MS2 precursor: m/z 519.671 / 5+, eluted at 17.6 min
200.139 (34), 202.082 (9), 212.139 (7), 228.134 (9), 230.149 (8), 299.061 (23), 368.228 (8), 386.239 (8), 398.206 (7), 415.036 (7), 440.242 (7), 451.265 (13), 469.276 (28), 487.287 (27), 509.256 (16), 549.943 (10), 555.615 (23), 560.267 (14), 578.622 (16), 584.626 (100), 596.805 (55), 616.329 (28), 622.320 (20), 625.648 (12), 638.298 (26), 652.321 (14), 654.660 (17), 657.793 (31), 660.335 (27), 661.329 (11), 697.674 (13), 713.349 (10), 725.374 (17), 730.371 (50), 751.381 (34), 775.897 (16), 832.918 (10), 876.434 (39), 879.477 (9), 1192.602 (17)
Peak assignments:
m/z 509.256: y5
m/z 638.298: y6
m/z 751.381: y7
m/z 879.477: y8
m/z 440.242: y8^2
m/z 1192.602: y11
m/z 596.805: y11^2
m/z 398.206: y11^3
m/z 661.329: y12^2
m/z 725.374: y13^2
m/z 775.897: y14^2
m/z 832.918: y15^2
m/z 555.615: y15^3
m/z 876.434: y16^2
m/z 584.626: y16^3
m/z 622.320: y17^3
m/z 660.335: y18^3
m/z 386.239: b4
m/z 487.287: b5
m/z 616.329: b6
m/z 730.371: b7
m/z 652.321: y12-H2O^2
m/z 368.228: b4-H2O
m/z 469.276: b5-H2O
m/z 713.349: b7-NH3
m/z 200.139: int. NI-CO
m/z 202.082: int. SN
m/z 212.139: int. TK-H2O
m/z 228.134: int. NI
m/z 230.149: int. TK
Assignment: KIGSTENISNTKEPSEKLESTSSK (99%)
Theoretical neutral mass: 2593.3083 Da
Intensity explained: 81%
Cleavages seen: 14 of 23
Species: Homo sapiens
Precursor neutral mass: 2593.319 Da

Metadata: Source species: Homo sapiens. Sample conditions: strain: HEK293T; material: cells. The peptides result from digestion with trypsin. Fragmentation: HCD.